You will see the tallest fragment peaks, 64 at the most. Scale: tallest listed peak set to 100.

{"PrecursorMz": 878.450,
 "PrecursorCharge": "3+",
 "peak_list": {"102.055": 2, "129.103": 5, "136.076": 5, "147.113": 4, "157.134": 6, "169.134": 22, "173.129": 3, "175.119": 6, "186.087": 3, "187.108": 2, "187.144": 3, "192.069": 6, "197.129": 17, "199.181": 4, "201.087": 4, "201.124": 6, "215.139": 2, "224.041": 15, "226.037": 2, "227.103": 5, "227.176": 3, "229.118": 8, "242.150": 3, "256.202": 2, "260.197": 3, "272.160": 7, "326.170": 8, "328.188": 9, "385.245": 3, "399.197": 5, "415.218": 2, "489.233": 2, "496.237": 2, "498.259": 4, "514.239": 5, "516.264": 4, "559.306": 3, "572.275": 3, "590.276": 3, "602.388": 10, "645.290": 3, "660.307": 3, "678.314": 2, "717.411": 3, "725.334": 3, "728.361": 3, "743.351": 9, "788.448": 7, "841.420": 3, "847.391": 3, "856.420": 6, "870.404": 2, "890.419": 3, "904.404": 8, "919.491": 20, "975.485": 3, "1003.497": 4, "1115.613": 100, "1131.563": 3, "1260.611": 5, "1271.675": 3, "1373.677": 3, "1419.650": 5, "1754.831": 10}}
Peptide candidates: {"LDVSTPEVYTEQGVPVMADGTAIIK": "high, 99%"}
Modified residues: none; Elemental formula: C116H189N27O40S; Calculated monoisotopic mass: 2632.3306 Da; Matched intensity: 64%; From protein: Flotillin-like protein FloT (floT, O32076); Protein positions: 84-108; Taxon: Bacillus subtilis; Observed mass: 2632.328 Da; Residues whose order the peaks leave open: P6-V8, Y9-G13, P15-V16, G20-A22
Peak assignments:
* 147.113 = y1
* 260.197 = y2
* 187.144 = y3(2+)
* 602.388 = y6
* 717.411 = y7
* 788.448 = y8
* 919.491 = y9
* 1115.613 = y11
* 1260.611 = y24(2+)
* 229.118 = b2
* 328.188 = b3
* 415.218 = b4
* 516.264 = b5
* 841.420 = b8
* 1419.650 = b13
* 129.103 = y1-H2O
* 498.259 = b5-H2O
* 201.124 = a2
* 169.134 = internal VP-CO
* 186.087 = internal QG
* 187.108 = internal VS
* 197.129 = internal VP
* 199.181 = internal II-CO
* 227.103 = internal PE
* 227.176 = internal II
* 326.170 = internal PEV
* 489.233 = internal PEVY
* 102.055 = imm(E)
* 136.076 = imm(Y)

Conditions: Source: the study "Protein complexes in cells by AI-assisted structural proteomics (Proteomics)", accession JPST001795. The origin of the sample is Bacillus subtilis subsp. subtilis str. 168. Experimental condition: strain: 168. Digest: trypsin. The mass spectrometer used for acquisition was Q Exactive.